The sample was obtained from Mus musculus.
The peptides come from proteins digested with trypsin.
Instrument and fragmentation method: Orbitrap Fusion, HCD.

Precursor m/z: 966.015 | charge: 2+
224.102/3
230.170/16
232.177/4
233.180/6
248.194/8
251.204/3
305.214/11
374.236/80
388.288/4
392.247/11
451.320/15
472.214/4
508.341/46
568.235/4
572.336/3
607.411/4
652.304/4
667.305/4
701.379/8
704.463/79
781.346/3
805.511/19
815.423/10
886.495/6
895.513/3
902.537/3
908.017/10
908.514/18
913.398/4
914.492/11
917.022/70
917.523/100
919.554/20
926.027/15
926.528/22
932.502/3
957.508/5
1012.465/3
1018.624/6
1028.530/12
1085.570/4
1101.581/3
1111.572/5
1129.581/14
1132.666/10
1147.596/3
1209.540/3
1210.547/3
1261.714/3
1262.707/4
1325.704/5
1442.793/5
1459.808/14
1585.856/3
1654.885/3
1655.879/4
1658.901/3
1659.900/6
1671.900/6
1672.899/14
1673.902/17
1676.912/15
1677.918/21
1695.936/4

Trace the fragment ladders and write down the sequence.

The precursor is at m/z 966.015, its charge is 2+, and its neutral mass is 1930.015 Da.

y-ion series, C-terminus onward, starting at 19.018 (water plus a proton):
y1 451.320: +432.302 = K(+304.21)
y2 508.341: +57.021 = G
y3 607.411: +99.070 = V
y4 704.463: +97.052 = P
y5 805.511: +101.048 = T
y6 919.554: +114.043 = N
y7 1018.624: +99.070 = V
y8 1132.666: +114.042 = N
y9 1261.714: +129.048 = E
y11 1459.808: +198.094 = a gap that fits P + T (order open)
Delta mass, final y ion to intact peptide (MH+): 471.21 = S(+79.97) with the terminal +304.21

b series, read from the N-terminus, beginning at a proton (1.007):
b1 472.214: +471.207 = S(+79.97) with the terminal +304.21
b? 913.398: +441.184 = an unassigned stretch
b? 1012.465: +99.067 = V

Reading, N- to C-terminus: [+304.2071]-S[+79.9663][198.094 Da]ENVNTPVGK[+304.2071] (unresolved stretches are given as masses).

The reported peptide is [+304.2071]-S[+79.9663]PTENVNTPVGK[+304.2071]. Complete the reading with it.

198.094: PT, 198.100 by calculation
Total: 1930.006 Da calculated, 1930.015 Da from the precursor.

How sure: 99%
Interpreted peaks: y1 (451.32) | y2 (508.34) | y3 (607.41) | y4 (704.46) | y5 (805.51) | y6 (919.55) | y7 (1018.62) | y8 (1132.67) | y9 (1261.71) | y11 (1459.81) | b1 (472.21) | b5 (913.40) | b6 (1012.47) | y11-NH3 (1442.79) | b3-H3PO4 (572.34) | b3-H2O (652.30) | b4-H3PO4 (701.38) | b4-H2O (781.35) | b5-H3PO4 (815.42) | b6-H3PO4 (914.49) | b7-H3PO4 (1028.53) | b8-H3PO4 (1129.58) | b8-H2O (1209.54) | b10-H3PO4 (1325.70) | precursor-H3PO4²⁺ (917.02) | tag ion (305.21) | precursor-H3PO4²⁺ iso1 (917.52) | b8-H2O iso1 (1210.55) | y9 iso1 (1262.71)